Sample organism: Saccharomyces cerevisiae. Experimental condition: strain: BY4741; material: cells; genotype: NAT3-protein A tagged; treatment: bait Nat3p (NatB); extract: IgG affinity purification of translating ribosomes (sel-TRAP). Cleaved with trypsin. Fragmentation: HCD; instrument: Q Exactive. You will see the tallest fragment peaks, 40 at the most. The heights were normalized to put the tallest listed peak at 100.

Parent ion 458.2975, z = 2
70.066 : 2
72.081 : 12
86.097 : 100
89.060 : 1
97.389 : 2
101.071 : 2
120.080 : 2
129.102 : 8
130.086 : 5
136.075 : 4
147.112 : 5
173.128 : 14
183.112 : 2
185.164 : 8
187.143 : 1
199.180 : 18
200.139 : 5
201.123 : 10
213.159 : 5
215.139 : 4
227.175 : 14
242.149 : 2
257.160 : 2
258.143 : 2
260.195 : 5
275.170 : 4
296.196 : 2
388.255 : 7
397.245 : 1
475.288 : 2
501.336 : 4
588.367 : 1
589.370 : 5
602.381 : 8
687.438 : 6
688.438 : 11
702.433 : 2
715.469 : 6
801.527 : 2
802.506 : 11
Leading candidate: LSLTILQK - 0.99
PTMs: none | Calculated monoisotopic mass: 914.5801 Da | Matched intensity: 76% | Bonds covered: 7 of 7 | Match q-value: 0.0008 | Neutral mass: 914.580 Da
Explained peaks:
70.066 : 2 "?"
72.081 : 12 "?"
86.097 : 100 "immonium L/I"
89.060 : 1 "?"
97.389 : 2 "?"
101.071 : 2 "immonium Q"
120.080 : 2 "?"
129.102 : 8 "y1-18"
130.086 : 5 "y1-17"
136.075 : 4 "?"
147.112 : 5 "y1"
173.128 : 14 "a2"
183.112 : 2 "b2-18"
185.164 : 8 "?"
187.143 : 1 "int. LT-28"
199.180 : 18 "int. IL-28"
200.139 : 5 "?"
201.123 : 10 "b2"
213.159 : 5 "?"
215.139 : 4 "int. LT"
227.175 : 14 "int. IL"
242.149 : 2 "int. LQ"
257.160 : 2 "y2-18"
258.143 : 2 "y2-17"
260.195 : 5 "?"
275.170 : 4 "y2"
296.196 : 2 "b3-18"
388.255 : 7 "y3"
397.245 : 1 "b4-18"
475.288 : 2 "?"
501.336 : 4 "y4"
588.367 : 1 "?"
589.370 : 5 "?"
602.381 : 8 "y5"
687.438 : 6 "?"
688.438 : 11 "?"
702.433 : 2 "?"
715.469 : 6 "y6"
801.527 : 2 "?"
802.506 : 11 "y7"